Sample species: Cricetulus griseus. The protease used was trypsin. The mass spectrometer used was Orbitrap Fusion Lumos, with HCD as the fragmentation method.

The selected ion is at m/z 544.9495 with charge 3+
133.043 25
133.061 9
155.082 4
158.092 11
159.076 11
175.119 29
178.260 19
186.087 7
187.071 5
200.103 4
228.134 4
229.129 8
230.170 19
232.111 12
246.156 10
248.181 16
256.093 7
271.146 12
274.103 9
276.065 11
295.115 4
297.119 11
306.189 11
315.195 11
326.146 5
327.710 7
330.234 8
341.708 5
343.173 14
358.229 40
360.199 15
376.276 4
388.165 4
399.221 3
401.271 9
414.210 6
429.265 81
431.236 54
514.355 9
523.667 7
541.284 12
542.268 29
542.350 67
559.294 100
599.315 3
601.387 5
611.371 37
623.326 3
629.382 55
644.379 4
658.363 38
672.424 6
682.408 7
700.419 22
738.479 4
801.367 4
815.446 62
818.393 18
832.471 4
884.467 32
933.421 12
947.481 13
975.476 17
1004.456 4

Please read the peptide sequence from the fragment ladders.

The precursor ion (m/z 544.9495, charge 3+) has a neutral mass of 1631.827 Da.

y series | from C-terminus | start H2O + H+ (19.018):
y1 175.119: +156.101 = R
y2 246.156: +71.037 = A
y3 360.199: +114.043 = N
y4 431.236: +71.037 = A
y5 559.294: +128.058 = Q
y6 658.363: +99.069 = V
y7 818.393: +160.030 = C(+57.02)
y8 933.421: +115.028 = D
y9 1004.456: +71.035 = A
Delta mass, final y ion to intact peptide (MH+): 628.38 = a gap that this step does not resolve

Reading the b ions from the N-terminus, with a proton (1.007) as the start:
b1 358.229: +357.222 = Q with the terminal +229.16
b2 429.265: +71.036 = A
b3 542.350: +113.085 = L/I
b4 629.382: +87.032 = S
b5 700.419: +71.037 = A
b6 815.446: +115.027 = D
b7 975.476: +160.030 = C(+57.02)

Assigned peptide (+229.16)-QALSADC(+57.02)VQANAR, theoretical mass 1631.825 Da. Note that the steps do not separate L from I.

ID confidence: firm, 99%
Fragment ions: 175.119 is y1, 246.156 is y2, 360.199 is y3, 431.236 is y4, 559.294 is y5, 658.363 is y6, 818.393 is y7, 933.421 is y8, 1004.456 is y9, 358.229 is b1, 429.265 is b2, 542.350 is b3, 629.382 is b4, 700.419 is b5, 815.446 is b6, 975.476 is b7, 158.092 is y1-NH3, 229.129 is y2-NH3, 343.173 is y3-NH3, 414.210 is y4-NH3, 542.268 is y5-NH3, 801.367 is y7-NH3, 611.371 is b4-H2O, 682.408 is b5-H2O, 330.234 is a1, 401.271 is a2, 514.355 is a3, 601.387 is a4, 672.424 is a5, 947.481 is a7, 159.076 is int(SA), 186.087 is int(AN), 187.071 is int(AD), 200.103 is int(QA), 228.134 is int(VQ), 256.093 is int(SAD-H2O), 274.103 is int(SAD), 276.065 is int(DC(+57.02)), 388.165 is int(C(+57.02)VQ), 133.043 is imm(C(cam)), 230.170 is whole tag